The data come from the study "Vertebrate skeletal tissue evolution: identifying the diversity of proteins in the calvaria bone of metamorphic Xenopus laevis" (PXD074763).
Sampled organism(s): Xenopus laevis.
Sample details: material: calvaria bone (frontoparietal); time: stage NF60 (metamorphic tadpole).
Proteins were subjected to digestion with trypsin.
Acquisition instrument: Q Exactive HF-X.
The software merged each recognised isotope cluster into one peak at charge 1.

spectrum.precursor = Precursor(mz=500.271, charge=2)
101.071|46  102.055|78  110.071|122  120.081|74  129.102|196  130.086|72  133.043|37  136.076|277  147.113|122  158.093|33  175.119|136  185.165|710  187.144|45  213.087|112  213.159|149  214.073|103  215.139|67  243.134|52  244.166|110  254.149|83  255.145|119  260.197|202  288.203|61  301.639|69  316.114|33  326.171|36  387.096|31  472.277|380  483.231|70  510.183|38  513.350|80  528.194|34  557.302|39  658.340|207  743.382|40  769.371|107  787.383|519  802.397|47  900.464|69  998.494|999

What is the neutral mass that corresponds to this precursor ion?
It comes to 998.527 Da, via (m/z − 1.00728) × 2.

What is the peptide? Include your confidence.
VIEGEPDLK (0.99)

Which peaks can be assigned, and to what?
185.165 (a2) | 787.383 (y7) | 472.277 (y4) | 658.340 (y6) | 260.197 (y2) | 129.102 (y1-H2O) | 213.159 (b2) | 147.113 (y1) | 213.087 (internal-PD) | 769.371 (y7-H2O) | 102.055 (E immonium) | 130.086 (y1-NH3) | 900.464 (y8) | 215.139 (internal-IE-CO) | 243.134 (internal-IE) | 326.171 (internal-PDL) | 316.114 (internal-EGE)

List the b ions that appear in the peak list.
b2.

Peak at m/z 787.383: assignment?
The peak at m/z 787.383 is the ion y7, which here means the last 7 residues (EGEPDLK), charge 1+.